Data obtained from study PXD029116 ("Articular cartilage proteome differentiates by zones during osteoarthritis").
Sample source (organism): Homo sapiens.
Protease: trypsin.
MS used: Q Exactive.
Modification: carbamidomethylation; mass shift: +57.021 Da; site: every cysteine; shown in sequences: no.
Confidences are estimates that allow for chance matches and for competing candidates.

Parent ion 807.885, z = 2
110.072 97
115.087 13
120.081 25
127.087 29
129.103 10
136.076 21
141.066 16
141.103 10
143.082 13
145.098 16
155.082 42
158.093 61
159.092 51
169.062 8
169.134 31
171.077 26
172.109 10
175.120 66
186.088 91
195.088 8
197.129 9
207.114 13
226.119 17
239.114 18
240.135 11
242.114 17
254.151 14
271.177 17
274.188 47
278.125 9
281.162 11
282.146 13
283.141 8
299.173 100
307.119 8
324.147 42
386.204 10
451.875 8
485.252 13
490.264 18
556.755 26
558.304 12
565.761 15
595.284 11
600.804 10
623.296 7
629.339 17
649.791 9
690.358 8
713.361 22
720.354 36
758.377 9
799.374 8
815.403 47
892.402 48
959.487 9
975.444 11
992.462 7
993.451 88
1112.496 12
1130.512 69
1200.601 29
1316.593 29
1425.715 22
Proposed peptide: NALWHTGDTESQ[+0.9840]VR
Estimated probability: 98%
Modified residues: deamidation on Q12
Chemical formula: C68H103N21O25
Theoretical neutral mass: 1613.7434 Da
Explained intensity: 63%
Source protein: Cartilage oligomeric matrix protein (COMP, P49747)
Position in protein: 652-665
Neutral mass: 1613.755 Da
Ion assignments:
- H immonium, 110.072
- a2, 158.093
- W immonium, 159.092
- b2-NH3, 169.062
- y1, 175.120
- b2, 186.088
- int. HT, 239.114
- a3, 271.177
- y2, 274.188
- b3-H2O, 281.162
- b3-NH3, 282.146
- b3, 299.173
- int. WH, 324.147
- y3-NH3, 386.204
- b4, 485.252
- y4, 490.264
- y10-H2O^2, 556.755
- y10^2, 565.761
- y11-H2O^2, 649.791
- y6, 720.354
- prec-NH3^2, 799.374
- y8, 892.402
- y9-H2O, 975.444
- y9, 993.451
- y10-H2O, 1112.496
- y10, 1130.512
- y11, 1316.593